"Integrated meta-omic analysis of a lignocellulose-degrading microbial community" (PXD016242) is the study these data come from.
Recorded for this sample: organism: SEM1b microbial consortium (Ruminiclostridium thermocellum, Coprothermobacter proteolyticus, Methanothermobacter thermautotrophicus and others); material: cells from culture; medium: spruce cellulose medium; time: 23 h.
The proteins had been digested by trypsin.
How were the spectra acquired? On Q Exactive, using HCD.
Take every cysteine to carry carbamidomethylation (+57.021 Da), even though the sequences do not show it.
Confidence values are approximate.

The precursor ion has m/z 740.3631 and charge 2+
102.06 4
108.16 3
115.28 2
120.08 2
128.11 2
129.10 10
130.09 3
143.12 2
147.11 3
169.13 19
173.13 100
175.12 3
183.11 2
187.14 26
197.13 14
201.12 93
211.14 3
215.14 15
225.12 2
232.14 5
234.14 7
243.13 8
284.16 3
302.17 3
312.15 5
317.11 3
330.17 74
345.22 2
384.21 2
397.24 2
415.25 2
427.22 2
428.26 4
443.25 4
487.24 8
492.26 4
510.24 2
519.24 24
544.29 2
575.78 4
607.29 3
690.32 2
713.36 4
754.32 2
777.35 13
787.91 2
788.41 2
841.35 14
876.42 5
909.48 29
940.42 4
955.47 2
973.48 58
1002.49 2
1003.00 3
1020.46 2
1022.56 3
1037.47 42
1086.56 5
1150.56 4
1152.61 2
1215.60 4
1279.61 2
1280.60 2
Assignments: 102.06 [immonium E]; 169.13 [int. PV-CO]; 173.13 [a2]; 175.12 [y1]; 183.11 [b2-H2O]; 197.13 [int. PV]; 201.12 [b2]; 211.14 [int. LP]; 215.14 [int. IE-CO]; 225.12 [int. IE-H2O]; 232.14 [y2]; 243.13 [int. IE]; 284.16 [int. PVS]; 302.17 [a3]; 312.15 [b3-H2O]; 330.17 [b3]; 345.22 [y3]; 397.24 [int. LPVS]; 415.25 [a4]; 428.26 [y4-CH4SO]; 443.25 [b4]; 487.24 [y9-CH4SO++]; 492.26 [y4]; 510.24 [y9-H2O++]; 519.24 [y9++]; 575.78 [y10++]; 607.29 [y5]; 690.32 [y6-CH4SO]; 754.32 [y6]; 777.35 [y7-CH4SO]; 841.35 [y7]; 876.42 [y8-CH4SO]; 940.42 [y8]; 973.48 [y9-CH4SO]; 1020.46 [y9-NH3]; 1037.47 [y9]; 1086.56 [y10-CH4SO]; 1150.56 [y10]; 1215.60 [y11-CH4SO]; 1279.61 [y11]; 1280.60 [y11 M+1]
Best match: SIELPVSM[Oxidation]DM[Oxidation]LGR, confident, 99%
Molecular formula: C61H106N16O22S2; Theoretical neutral mass: 1478.7109 Da; Precursor error: +0.5 ppm; Explained intensity: 83%; Bonds covered: 11 of 12; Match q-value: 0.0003; Protein: V-type ATP synthase beta chain (atpB, A3DHP1); Taxon: Acetivibrio thermocellus